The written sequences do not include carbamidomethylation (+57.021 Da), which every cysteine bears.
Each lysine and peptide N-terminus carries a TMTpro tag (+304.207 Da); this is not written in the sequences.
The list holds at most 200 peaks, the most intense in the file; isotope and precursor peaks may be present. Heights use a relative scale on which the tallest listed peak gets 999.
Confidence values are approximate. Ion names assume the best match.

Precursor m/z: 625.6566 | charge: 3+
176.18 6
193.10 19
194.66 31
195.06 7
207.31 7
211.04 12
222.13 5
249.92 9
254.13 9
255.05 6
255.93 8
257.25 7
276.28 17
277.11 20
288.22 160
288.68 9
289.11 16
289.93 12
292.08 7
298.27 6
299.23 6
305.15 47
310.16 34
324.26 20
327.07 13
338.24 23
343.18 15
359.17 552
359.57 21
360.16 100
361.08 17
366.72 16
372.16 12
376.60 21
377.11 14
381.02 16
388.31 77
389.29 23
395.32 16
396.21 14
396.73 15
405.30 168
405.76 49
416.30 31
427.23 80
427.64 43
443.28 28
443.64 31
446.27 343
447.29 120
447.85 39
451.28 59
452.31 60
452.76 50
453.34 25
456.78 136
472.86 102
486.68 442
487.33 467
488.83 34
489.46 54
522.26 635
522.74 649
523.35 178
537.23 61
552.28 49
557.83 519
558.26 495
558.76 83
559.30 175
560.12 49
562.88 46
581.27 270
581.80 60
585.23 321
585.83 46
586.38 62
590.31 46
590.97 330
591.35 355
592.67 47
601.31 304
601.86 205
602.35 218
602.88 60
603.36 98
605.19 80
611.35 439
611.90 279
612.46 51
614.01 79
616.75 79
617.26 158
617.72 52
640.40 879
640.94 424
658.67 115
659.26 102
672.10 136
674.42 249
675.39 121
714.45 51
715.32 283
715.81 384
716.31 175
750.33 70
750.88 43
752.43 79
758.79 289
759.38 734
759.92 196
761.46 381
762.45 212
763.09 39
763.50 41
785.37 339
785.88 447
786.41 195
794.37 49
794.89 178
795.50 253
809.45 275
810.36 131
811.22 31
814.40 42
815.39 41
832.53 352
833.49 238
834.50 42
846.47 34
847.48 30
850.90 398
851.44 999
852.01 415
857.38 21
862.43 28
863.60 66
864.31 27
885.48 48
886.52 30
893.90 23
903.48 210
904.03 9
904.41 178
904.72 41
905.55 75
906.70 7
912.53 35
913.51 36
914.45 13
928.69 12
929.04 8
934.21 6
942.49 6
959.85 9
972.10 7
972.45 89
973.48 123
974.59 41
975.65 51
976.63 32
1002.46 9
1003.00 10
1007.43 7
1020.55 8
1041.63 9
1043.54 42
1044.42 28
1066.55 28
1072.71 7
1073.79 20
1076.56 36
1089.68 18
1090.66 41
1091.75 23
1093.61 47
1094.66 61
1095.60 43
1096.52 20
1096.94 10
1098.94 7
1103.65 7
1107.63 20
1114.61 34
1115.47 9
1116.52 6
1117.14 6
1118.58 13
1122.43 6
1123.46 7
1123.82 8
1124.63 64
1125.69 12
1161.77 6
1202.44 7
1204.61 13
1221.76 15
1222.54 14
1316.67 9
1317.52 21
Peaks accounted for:
| m/z | ion |
|---|---|
| 288.22 | y2 +IR |
| 359.17 | y3 +A |
| 446.27 | y4 +S |
| 674.42 | y6 +DL |
| 761.46 | y7 +S |
| 832.53 | y8 +A |
| 903.48 | y9 +A |
| 452.31 | y9(2+) |
| 1066.55 | y10 +Y |
| 605.19 | b4 |
| 752.43 | b5 +F |
| 809.45 | b6 +G |
| 972.45 | b7 +Y |
| 1043.54 | b8 +A |
| 522.74 | b8(2+) |
| 1114.61 | b9 +A |
| 557.83 | b9(2+) |
| 601.31 | b10(2+) +S |
| 658.67 | b11(2+) +D |
| 715.81 | b12(2+) +L |
| 758.79 | b13(2+) +S |
| 850.90 | b15(2+) +AI |
| 785.37 | b14-18(2+) |
| 447.29 | y4 isotope |
| 675.39 | y6 isotope |
| 762.45 | y7 isotope |
| 810.36 | b6 isotope |
| 833.49 | y8 isotope |
| 1044.42 | b8 isotope |
| 1115.47 | b9 isotope |
Best hit: ADGGFGYAASDLSAIR [probable, 90%]
Mods: only the fixed ones
Calculated monoisotopic mass: 1873.9495 Da
Protein match: Arginine--tRNA ligase (argS, A0A291QCZ5)
Organism: Streptomyces formicae
Precursor neutral mass: 1873.948 Da
Order not shown by the fragments: A1-G4

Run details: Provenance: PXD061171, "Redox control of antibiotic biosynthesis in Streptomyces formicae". In terms of species, the sample is from Streptomyces formicae. Peptides were generated by digestion with trypsin. Fragmentation by CID; spectra measured on Orbitrap Eclipse. Fragment m/z values are accurate only to about 0.5.